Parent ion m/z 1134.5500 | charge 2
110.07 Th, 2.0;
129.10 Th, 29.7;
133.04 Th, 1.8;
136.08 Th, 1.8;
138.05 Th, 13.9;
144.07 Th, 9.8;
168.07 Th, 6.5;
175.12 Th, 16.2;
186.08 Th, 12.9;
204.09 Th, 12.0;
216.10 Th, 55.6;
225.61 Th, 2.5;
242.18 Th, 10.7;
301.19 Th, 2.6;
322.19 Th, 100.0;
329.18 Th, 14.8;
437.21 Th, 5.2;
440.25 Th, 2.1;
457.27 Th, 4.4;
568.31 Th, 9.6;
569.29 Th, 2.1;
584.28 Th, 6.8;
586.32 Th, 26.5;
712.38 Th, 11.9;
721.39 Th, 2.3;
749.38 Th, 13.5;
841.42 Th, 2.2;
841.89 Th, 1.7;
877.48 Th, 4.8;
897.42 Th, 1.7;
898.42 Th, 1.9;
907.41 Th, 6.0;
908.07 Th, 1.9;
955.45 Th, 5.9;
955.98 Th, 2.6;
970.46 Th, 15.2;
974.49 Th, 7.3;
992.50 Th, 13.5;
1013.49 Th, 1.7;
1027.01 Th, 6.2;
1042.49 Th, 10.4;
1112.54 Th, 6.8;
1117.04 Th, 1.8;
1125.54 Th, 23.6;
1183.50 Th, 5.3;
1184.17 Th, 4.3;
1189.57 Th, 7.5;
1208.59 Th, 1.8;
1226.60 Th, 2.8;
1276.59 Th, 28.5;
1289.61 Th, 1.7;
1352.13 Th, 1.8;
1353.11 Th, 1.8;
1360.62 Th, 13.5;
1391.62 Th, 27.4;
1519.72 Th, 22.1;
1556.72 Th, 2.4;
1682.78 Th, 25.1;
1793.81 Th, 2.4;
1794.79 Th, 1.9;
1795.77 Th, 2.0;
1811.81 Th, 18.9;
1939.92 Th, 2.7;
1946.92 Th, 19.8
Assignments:
- 175.12: y1
- 322.19: y2
- 437.21: y3
- 584.28: y4
- 712.38: y5
- 841.42: y6
- 955.45: y7
- 1042.49: y8
- 1189.57: y9
- 1276.59: y10
- 1391.62: y11
- 1519.72: y12
- 1682.78: y13
- 841.89: y13^2
- 1811.81: y14
- 1939.92: y15
- 970.46: y15^2
- 1027.01: y16^2
- 216.10: b2
- 329.18: b3
- 457.27: b4
- 586.32: b5
- 749.38: b6
- 877.48: b7
- 992.50: b8
- 1226.60: b10
- 1556.72: b13
- 1946.92: b16
- 1793.81: y14-H2O
- 1794.79: y14-NH3
- 897.42: y14-H2O^2
- 440.25: b4-NH3
- 568.31: b5-H2O
- 569.29: b5-NH3
- 974.49: b8-H2O
- 1208.59: b10-H2O
- 301.19: a3
- 721.39: a6
- 1125.54: p-H2O^2
- 242.18: internal IK
- 136.08: immonium Y
Candidates, best first:
#1 TNIKEYKDSFSNEKFDFR, probability 99%
PTMs: none
Matched intensity: 79%
Bond coverage: 16 of 17
Source protein: Attractin (ATRN, O75882)
Residues: 1229-1246
Neutral mass: 2267.085 Da

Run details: The sample was prepared from Homo sapiens. Acquired with HCD fragmentation.